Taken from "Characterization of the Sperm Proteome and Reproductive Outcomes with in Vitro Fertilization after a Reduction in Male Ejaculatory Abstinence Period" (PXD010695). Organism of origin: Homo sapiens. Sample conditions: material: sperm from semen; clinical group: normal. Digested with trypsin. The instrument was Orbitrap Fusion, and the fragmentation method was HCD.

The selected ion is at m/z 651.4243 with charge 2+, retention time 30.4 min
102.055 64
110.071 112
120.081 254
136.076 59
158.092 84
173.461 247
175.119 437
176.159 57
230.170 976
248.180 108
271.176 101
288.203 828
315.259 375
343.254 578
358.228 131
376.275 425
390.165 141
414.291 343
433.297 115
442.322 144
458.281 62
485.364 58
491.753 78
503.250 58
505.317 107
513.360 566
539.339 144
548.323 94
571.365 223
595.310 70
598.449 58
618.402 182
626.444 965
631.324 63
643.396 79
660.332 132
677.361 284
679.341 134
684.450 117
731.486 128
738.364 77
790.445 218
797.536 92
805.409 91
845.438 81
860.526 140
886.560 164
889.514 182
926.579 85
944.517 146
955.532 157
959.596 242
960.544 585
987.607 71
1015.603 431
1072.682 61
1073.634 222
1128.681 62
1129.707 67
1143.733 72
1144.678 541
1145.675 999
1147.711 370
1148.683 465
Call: (+229.16)-IVEILEK(+229.16) (strong, 90%)
Chemical formula: C55[13C]8H110N10[15N]2O16
Explained intensity: 26%
Backbone bonds with an ion: 6 of 6
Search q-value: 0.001
Order not fixed by the main ion series: none
Annotation: 102.055 is imm(E) | 230.170 is tag ion | 315.259 is a1+ | 343.254 is b1+ | 376.275 is y1+ | 442.322 is b2+ | 505.317 is y2+ | 571.365 is b3+ | 618.402 is y3+ | 684.450 is b4+ | 731.486 is y4+ | 797.536 is b5+ | 860.526 is y5+ | 926.579 is b6+ | 959.596 is y6+